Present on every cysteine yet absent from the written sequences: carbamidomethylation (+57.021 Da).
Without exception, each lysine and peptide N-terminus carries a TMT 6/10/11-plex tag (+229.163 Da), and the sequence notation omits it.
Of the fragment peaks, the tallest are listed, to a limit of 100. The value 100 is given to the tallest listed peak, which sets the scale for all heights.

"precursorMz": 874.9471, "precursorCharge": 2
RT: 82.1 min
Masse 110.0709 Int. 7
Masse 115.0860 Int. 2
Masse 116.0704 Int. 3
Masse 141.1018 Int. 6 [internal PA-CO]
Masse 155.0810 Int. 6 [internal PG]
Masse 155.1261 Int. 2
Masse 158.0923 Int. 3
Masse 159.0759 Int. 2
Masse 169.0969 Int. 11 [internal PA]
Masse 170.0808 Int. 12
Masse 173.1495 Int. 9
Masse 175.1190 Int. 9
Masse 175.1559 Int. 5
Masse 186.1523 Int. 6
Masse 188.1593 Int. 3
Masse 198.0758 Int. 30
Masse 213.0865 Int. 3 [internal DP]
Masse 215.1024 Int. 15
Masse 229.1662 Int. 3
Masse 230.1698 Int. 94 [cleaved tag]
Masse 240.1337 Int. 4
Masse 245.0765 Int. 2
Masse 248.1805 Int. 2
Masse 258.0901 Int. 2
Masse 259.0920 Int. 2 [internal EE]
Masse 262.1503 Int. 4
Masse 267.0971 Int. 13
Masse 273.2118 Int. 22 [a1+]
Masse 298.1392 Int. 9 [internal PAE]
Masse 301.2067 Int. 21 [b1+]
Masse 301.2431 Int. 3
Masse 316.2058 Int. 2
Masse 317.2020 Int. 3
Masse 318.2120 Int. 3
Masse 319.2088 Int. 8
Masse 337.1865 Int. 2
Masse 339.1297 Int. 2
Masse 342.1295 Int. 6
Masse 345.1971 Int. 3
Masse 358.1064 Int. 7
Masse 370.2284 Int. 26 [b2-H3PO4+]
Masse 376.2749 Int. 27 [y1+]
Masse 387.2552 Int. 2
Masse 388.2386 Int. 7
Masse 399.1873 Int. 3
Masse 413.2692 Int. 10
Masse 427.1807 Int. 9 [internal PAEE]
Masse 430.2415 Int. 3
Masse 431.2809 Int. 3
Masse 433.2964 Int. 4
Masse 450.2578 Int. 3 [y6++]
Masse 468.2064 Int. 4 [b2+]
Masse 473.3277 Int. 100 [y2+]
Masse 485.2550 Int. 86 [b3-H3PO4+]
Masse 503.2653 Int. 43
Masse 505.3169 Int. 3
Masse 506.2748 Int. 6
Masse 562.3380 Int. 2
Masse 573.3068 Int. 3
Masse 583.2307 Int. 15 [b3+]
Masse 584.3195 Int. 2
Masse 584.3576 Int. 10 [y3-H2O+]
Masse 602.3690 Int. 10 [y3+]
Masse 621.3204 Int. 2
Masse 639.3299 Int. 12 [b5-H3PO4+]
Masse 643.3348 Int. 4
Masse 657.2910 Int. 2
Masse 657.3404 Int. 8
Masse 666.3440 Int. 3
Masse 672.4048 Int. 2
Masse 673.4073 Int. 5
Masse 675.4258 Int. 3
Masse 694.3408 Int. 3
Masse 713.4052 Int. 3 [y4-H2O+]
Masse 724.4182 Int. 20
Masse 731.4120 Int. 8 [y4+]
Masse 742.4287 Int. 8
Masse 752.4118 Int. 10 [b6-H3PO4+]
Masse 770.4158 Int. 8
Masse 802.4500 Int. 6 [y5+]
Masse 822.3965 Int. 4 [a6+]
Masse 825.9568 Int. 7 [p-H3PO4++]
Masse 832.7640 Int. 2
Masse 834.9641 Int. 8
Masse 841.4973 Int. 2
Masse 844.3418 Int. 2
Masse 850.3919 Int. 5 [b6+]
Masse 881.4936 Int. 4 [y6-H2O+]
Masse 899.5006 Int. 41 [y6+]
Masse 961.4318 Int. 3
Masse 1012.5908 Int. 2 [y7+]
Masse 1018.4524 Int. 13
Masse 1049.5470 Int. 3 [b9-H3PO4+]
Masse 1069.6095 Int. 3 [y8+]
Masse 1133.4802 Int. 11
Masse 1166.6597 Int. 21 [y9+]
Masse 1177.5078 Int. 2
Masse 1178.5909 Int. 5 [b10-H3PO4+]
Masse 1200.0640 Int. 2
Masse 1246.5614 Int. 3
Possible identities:
  AS[Phospho]DPGLPAEEPK, probability 0.99
Elemental formula: C68[13C]8H124N15[15N]2O27P
Monoisotopic mass: 1747.8799 Da
Precursor error: -0.2 ppm
Explained intensity: 61%
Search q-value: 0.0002
Species: Homo sapiens
Observed mass: 1747.880 Da
Order taken from the database: none

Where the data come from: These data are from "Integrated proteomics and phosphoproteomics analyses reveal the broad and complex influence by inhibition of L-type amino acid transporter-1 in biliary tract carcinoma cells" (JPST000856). The sample was obtained from Homo sapiens. Conditions of this sample: strain: KKU-055; material: biliary tract cancer cells; extract: whole proteome. enzyme=trypsin. The mass spectrometer used for acquisition was Q Exactive.